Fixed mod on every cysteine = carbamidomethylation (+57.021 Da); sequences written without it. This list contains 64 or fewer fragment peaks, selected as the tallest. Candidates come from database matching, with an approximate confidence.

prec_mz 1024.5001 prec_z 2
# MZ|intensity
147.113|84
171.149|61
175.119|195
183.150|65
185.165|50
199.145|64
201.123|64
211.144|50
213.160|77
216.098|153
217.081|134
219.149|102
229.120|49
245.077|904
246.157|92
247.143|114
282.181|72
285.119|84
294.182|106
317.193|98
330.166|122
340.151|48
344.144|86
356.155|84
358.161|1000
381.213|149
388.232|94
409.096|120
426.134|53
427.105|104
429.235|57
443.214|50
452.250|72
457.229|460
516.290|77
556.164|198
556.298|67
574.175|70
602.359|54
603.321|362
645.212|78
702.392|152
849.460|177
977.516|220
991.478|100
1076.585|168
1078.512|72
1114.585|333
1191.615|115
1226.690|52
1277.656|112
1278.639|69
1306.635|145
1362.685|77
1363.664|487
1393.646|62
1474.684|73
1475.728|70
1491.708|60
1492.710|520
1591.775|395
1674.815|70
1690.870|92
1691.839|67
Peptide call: NTSAPLASVESPGEVEDAFK - 90%
Elemental formula: C88H138N22O34
Precursor error: +5.4 ppm
Intensity explained: 10%
Protein: Phospholipase (pld-1, G5EDU3)
Organism: Caenorhabditis elegans
Neutral mass: 2046.986 Da
Residues the ladder does not order: N1-T2, S3-A4, P5-A7, V9-E10, P12-A18
Peak annotations:
* 147.113 = y(1)+
* 294.182 = y(2)+
* 991.478 = y(9)+
* 1078.512 = y(10)+
* 1306.635 = y(12)+
* 1393.646 = y(13)+
* 1674.815 = y(16)+
* 216.098 = b(2)+
* 285.119 = b(3)-H2O+
* 356.155 = b(4)-H2O+

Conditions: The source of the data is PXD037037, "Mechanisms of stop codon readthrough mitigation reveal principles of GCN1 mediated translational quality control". The study covers Caenorhabditis elegans and Homo sapiens. Digestion enzyme: trypsin. Mass spectrometer Q Exactive HF, fragmentation HCD.